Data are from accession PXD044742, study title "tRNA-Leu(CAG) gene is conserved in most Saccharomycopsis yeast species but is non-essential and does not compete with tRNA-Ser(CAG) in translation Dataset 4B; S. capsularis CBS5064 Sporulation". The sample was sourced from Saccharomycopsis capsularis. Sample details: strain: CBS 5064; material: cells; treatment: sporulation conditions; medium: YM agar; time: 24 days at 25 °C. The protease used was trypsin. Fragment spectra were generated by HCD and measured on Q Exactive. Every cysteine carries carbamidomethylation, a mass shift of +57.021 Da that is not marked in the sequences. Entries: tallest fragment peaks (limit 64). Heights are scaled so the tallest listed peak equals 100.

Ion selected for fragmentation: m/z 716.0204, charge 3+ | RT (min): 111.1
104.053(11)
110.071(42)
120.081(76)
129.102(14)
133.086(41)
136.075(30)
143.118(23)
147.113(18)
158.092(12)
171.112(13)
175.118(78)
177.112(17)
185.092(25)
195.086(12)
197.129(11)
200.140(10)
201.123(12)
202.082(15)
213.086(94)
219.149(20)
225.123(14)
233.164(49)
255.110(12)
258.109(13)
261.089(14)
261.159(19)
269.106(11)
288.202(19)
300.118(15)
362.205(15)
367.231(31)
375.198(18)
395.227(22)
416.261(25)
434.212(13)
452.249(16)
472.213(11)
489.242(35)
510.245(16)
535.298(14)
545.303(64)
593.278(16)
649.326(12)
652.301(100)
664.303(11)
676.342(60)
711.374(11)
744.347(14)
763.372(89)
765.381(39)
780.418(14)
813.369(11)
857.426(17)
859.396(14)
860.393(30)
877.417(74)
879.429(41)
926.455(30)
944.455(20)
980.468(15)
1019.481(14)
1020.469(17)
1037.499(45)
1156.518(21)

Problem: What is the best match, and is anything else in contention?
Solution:
- IFTMHGGLSPDLNSMEQIR	99%

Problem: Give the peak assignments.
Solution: {"y1": 175.118, "y2": 288.202, "y3": 416.261, "y4": 545.303, "y5": 676.342, "y6": 763.372, "y7": 877.417, "b2": 261.159, "b3": 362.205, "b7": 744.347, "b8": 857.426, "b9": 944.455, "y1-NH3": 158.092, "y7-NH3": 860.393, "y10-NH3^2": 593.278, "b9-H2O": 926.455, "a2": 233.164, "GL-CO internal": 143.118, "GL internal": 171.112, "SP internal": 185.092, "HG internal": 195.086, "LS internal": 201.123, "NS internal": 202.082, "PD internal": 213.086, "EQ internal": 258.109, "ME internal": 261.089, "MH internal": 269.106, "SPD internal": 300.118, "M immonium": 104.053, "H immonium": 110.071, "F immonium": 120.081}

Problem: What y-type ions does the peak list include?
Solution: y1, y2, y3, y4, y5, y6 and y7.

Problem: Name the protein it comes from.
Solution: Serine/threonine-protein phosphatase (DASC09_003850, A0AAV5QF20, Saccharomycopsis crataegensis), residues 169 to 187.